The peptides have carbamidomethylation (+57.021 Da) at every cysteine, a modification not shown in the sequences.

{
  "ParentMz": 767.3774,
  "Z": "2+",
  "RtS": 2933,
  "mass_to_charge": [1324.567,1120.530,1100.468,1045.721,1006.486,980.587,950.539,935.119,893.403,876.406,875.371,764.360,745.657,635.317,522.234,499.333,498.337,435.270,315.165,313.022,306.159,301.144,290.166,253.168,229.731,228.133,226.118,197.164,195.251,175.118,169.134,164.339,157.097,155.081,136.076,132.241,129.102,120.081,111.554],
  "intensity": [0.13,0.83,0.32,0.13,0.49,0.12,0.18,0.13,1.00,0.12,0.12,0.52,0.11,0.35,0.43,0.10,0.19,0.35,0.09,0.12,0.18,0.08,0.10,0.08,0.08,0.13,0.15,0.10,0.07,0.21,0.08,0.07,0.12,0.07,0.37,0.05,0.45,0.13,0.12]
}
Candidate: GVGSLNLEELSEMR [99%]
Mods: none
Elemental formula: C63H108N18O24S
Calculated mass: 1532.7505 Da
Share of listed intensity explained: 57%
Source protein: Protein OS-9 (OS9, Q13438)
Taxon: Homo sapiens
Matched peaks: y_7 (893.403) | y_9 (1120.530) | y_6 (764.360) | y_8 (1006.486) | a_2 (129.102) | y_4 (522.234) | y_5 (635.317) | y_1 (175.118) | y_2 (306.159) | internal-LN (228.133) | b_2 (157.097) | internal-SLN (315.165)

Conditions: The material is from Homo sapiens. These are HCD spectra.